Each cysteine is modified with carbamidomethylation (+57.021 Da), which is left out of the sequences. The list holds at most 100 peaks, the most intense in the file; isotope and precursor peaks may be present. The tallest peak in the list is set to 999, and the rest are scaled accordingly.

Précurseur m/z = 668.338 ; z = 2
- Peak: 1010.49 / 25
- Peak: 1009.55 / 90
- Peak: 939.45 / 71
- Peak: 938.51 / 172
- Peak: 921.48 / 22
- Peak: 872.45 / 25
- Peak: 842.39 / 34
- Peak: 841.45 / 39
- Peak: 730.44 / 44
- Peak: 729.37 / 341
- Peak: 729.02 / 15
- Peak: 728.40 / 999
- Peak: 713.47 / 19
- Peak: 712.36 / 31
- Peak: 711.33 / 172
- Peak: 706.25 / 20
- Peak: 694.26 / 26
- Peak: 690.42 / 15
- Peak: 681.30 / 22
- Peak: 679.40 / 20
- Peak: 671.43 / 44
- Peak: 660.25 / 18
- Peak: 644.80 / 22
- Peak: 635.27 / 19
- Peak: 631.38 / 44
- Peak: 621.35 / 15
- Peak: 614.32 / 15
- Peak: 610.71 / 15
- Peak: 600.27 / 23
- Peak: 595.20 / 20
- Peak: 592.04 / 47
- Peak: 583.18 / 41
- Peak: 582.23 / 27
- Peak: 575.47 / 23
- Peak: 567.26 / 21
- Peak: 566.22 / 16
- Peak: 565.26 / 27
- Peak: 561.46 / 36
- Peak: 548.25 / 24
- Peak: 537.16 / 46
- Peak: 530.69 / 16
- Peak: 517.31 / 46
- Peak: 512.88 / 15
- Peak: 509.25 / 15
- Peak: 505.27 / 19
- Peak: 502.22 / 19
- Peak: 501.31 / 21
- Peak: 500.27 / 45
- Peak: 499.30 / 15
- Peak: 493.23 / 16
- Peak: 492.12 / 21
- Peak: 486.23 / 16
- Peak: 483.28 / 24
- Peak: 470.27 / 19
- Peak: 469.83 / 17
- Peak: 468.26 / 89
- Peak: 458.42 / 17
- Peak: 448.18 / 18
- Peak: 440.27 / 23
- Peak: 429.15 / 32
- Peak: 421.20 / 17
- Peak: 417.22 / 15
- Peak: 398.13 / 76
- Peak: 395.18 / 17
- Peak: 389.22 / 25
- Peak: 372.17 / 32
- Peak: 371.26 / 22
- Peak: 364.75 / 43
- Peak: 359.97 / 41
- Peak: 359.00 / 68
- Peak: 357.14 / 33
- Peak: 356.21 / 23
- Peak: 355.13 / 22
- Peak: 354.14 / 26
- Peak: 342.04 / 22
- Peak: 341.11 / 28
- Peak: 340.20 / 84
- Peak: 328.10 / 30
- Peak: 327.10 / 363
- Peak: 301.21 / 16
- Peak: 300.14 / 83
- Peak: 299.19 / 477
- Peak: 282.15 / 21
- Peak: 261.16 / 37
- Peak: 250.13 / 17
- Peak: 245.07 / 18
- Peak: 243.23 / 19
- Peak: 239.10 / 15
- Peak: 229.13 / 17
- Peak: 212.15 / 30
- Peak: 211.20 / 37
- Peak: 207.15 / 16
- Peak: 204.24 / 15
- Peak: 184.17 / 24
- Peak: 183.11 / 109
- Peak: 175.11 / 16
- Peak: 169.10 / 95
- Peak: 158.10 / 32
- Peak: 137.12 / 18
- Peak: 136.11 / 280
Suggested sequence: YYAPIPNQQNK
Estimated confidence: almost certain
Other possibilities: none
Chemical formula: C61H90N16O18 | Monoisotopic mass: 1334.6619 Da | Intensity explained: 50% | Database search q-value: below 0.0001 | Source protein: Beta-ketoacyl synthase (Tery_3819, Q10Y11) | Position in protein: 52-62 | Observed mass: 1334.661 Da
Annotated peaks:
- 728.40: y6
- 299.19: a2
- 327.10: b2
- 938.51: y8
- 711.33: y6-NH3
- 1009.55: y9
- 398.13: b3
- 939.45: y8 13C
- 517.31: y4
- 500.27: y4-NH3
- 631.38: y5
- 841.45: y7
- 261.16: y2
- 372.17: y3-NH3
- 712.36: y6-NH3 13C
- 389.22: y3
- 1010.49: y9 13C
- 921.48: y8-NH3
- 371.26: y3-H2O
- 501.31: y4-NH3 13C

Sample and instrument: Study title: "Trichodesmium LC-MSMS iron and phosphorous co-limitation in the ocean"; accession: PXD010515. The specimen is from Trichodesmium erythraeum IMS101. The peptides result from digestion with trypsin. The data come from Orbitrap Fusion. Fragments were measured at unit resolution, so match them within 0.5 m/z.